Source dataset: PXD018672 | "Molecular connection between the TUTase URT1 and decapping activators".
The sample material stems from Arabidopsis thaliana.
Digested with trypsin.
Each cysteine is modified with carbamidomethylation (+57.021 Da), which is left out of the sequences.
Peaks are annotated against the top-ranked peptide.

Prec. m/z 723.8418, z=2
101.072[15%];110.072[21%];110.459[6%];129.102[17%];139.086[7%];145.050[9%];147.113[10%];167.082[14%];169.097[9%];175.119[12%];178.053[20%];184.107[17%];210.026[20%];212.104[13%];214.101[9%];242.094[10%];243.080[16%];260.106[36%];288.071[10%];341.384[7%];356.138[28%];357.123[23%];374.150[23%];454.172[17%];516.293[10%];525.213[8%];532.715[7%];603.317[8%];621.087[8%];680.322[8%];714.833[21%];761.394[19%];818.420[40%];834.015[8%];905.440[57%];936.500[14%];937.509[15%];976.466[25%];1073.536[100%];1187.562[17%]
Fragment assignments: 101.07 [a(1)]; 169.10 [internal PA]; 175.12 [y(1)]; 184.11 [internal NP-CO]; 212.10 [internal NP]; 242.09 [b(2)-H2O]; 243.08 [b(2)-NH3]; 260.11 [b(2)]; 356.14 [b(3)-H2O]; 357.12 [b(3)-NH3]; 374.15 [b(3)]; 454.17 [b(4)-NH3]; 516.29 [y(6)]; 525.21 [b(5)-NH3]; 603.32 [y(7)]; 714.83 [parent-H2O²⁺]; 761.39 [y(9)]; 818.42 [y(10)]; 905.44 [y(11)]; 976.47 [y(12)]; 1073.54 [y(13)]; 1187.56 [y(14)]
Proposed peptide: QMNPASGGTSGAAAAR
Conf.: 99%
Formula: C56H95N21O22S; Calculated mass: 1445.6681 Da; Matched intensity: 71%; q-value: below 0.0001; Neutral mass: 1445.669 Da; Stretches of unproven order: Q1-M2, G8-T9, G11-A15